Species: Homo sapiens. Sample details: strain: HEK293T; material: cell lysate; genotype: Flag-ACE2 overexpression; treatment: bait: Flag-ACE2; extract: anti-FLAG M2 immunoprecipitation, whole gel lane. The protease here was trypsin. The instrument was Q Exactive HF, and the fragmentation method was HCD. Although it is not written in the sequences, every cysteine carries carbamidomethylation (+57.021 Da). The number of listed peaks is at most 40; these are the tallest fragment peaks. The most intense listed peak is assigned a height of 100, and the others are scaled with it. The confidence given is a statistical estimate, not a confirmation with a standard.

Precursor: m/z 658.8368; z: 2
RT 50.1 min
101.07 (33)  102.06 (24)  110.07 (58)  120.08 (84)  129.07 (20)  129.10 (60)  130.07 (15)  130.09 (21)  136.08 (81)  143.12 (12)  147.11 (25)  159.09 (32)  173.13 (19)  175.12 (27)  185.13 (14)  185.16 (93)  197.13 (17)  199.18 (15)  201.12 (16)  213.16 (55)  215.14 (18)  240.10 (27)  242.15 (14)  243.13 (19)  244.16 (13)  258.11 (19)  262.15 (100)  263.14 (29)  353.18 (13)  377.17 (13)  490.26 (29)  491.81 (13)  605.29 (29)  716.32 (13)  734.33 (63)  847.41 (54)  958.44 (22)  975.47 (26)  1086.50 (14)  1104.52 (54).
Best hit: VLEQLEDLDSR 0.99
PTMs: none
Chemical formula: C55H93N15O22
Calculated monoisotopic mass: 1315.6620 Da
Precursor mass error: -2.2 ppm
Share of listed intensity explained: 57%
From protein: DNA (cytosine-5)-methyltransferase 1 (DNMT1, P26358)
Position in protein: 910-920
Taxon: Homo sapiens
Precursor neutral mass: 1315.659 Da
Order not shown by the fragments: V1-L2
Labelled peaks:
101.07 (33)(Q immonium)  102.06 (24)(E immonium)  110.07 (58)(?)  120.08 (84)(?)  129.07 (20)(?)  129.10 (60)(?)  130.07 (15)(?)  130.09 (21)(?)  136.08 (81)(?)  143.12 (12)(?)  147.11 (25)(?)  159.09 (32)(?)  173.13 (19)(?)  175.12 (27)(y1)  185.13 (14)(?)  185.16 (93)(a2)  197.13 (17)(?)  199.18 (15)(?)  201.12 (16)(?)  213.16 (55)(b2)  215.14 (18)(int(LE-CO))  240.10 (27)(int(EQ-H2O))  242.15 (14)(int(QL))  243.13 (19)(int(LE))  244.16 (13)(?)  258.11 (19)(int(EQ))  262.15 (100)(y2)  263.14 (29)(?)  353.18 (13)(?)  377.17 (13)(y3)  490.26 (29)(y4)  491.81 (13)(?)  605.29 (29)(y5)  716.32 (13)(y6-H2O)  734.33 (63)(y6)  847.41 (54)(y7)  958.44 (22)(y8-NH3)  975.47 (26)(y8)  1086.50 (14)(y9-H2O)  1104.52 (54)(y9).